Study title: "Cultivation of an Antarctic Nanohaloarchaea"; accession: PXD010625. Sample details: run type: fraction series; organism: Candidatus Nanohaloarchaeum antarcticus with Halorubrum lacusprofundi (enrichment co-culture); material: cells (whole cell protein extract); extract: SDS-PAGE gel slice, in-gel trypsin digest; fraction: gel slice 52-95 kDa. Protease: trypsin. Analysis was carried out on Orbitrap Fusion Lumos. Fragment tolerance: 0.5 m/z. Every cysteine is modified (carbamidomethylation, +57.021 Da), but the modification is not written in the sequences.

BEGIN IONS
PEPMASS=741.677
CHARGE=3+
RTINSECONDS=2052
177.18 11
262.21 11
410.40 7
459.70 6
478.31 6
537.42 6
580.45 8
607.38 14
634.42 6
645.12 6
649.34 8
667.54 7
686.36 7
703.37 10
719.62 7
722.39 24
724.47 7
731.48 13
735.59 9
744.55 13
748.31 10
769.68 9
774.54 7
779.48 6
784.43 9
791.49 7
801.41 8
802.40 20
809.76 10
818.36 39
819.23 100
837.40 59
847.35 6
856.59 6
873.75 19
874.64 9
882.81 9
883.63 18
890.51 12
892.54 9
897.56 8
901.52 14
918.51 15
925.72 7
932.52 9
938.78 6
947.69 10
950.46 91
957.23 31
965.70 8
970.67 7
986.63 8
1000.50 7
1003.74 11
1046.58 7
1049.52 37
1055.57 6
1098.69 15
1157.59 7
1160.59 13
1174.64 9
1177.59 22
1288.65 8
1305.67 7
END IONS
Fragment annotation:
- y2+ +SR, 262.21
- y4+ +TD, 478.31
- y5+ +E, 607.38
- y6+ +D, 722.39
- y7+ +D, 837.40
- y8+ +L, 950.46
- y9+ +V, 1049.52
- y10+ +Q, 1177.59
- y11+ +Q, 1305.67
- b7+, 748.31
- b9+ +AV, 918.51
- b10+ +Q, 1046.58
- b11+ +Q, 1174.64
- b16++, 873.75
- y8-H2O+, 932.52
- y10-NH3+, 1160.59
- y10-H2O++, 580.45
- y11-NH3+, 1288.65
- b8-H2O+, 801.41
- b8-NH3+, 802.40
- b9-NH3+, 901.52
- b11-NH3+, 1157.59
- a8+, 791.49
- a9+, 890.51
Peptide matches:
#1 VANNDSFAVQQVLDDETDSR (confidence 99%)
Monoisotopic mass: 2222.0087 Da
Observed mass: 2222.009 Da
Residues whose order the peaks leave open: V1-F7, A8-V9, T17-D18, S19-R20